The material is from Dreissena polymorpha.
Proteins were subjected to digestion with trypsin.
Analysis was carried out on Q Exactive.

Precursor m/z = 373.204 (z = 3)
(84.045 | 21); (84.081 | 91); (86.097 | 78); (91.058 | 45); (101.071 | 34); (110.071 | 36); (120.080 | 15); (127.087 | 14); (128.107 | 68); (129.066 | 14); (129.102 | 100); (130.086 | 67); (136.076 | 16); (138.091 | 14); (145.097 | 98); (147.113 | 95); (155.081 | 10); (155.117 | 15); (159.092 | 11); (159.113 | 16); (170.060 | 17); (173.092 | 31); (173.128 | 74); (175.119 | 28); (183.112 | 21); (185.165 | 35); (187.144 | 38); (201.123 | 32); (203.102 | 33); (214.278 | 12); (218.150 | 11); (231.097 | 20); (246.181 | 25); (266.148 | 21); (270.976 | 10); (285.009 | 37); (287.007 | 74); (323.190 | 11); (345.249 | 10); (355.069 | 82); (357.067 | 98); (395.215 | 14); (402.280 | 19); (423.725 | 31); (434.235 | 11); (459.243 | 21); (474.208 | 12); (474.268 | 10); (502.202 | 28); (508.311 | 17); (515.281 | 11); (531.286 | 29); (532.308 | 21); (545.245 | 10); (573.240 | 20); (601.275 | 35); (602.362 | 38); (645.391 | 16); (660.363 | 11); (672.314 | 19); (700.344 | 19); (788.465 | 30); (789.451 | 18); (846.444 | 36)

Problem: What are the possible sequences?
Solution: VTAGGSHYVVK
Reliability: 99%

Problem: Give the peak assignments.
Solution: 84.081 is K-NH3 immonium, 110.071 is H immonium, 129.102 is y1-H2O, 130.086 is y1-NH3, 136.076 is Y immonium, 147.113 is y1, 173.128 is y3(2+), 183.112 is b2-H2O, 201.123 is b2, 246.181 is y2, 323.190 is y5(2+), 345.249 is y3, 395.215 is y7(2+), 423.725 is y8(2+), 459.243 is y9(2+), 508.311 is y4, 846.444 is y8

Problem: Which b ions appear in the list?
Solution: b2.

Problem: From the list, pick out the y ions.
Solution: y1, y2, y3, y4, y5, y7, y8 and y9.

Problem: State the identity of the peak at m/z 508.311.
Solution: That peak, m/z 508.311, is y4: the last 4 residues (YVVK), charge 1+.

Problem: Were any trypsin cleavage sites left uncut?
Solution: Missed sites: 0.